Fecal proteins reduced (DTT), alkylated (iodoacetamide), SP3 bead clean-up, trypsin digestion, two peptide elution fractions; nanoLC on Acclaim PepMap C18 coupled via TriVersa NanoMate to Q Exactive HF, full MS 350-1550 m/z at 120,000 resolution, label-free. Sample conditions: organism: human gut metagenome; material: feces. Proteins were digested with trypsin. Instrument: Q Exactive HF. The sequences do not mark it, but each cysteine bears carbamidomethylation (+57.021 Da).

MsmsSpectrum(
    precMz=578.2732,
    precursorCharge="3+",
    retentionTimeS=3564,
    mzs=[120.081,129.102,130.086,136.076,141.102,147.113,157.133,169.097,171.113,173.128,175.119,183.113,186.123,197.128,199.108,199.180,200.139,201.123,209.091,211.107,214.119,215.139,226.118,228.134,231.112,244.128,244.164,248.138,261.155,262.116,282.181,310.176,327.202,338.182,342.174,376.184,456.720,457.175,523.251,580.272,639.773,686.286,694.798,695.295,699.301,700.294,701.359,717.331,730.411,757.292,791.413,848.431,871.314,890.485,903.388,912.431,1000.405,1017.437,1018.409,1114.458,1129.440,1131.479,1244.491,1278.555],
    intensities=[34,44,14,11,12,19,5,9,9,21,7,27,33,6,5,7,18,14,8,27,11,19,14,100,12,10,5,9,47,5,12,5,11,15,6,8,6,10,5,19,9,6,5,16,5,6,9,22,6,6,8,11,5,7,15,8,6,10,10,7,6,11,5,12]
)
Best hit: INVQFNNGEHGFDNK (high, 99%)
Mods: none
Elemental formula: C75H109N23O25
Precursor error: +0.7 ppm
Bonds covered: 12 of 14
Stretches of unproven order: I1-N2, G8-E9
Ions assigned:
b2	228.134
y2	261.155
y1-H2O	129.102
F immonium	120.081
internal NV-CO	186.123
b2-NH3	211.107
y6	717.331
y1	147.113
y5	580.272
a2	200.139
y12-NH3++	695.295
y8	903.388
y1-NH3	130.086
y11	1278.555
y10	1131.479
b3	327.202
internal NV	214.119
y9	1017.437
y2-NH3	244.128
y11++	639.773
y3	376.184
y10-NH3	1114.458
internal NVQ	342.174
y9-NH3	1000.405
b3-NH3	310.176
y12-H2O++	694.798
y4	523.251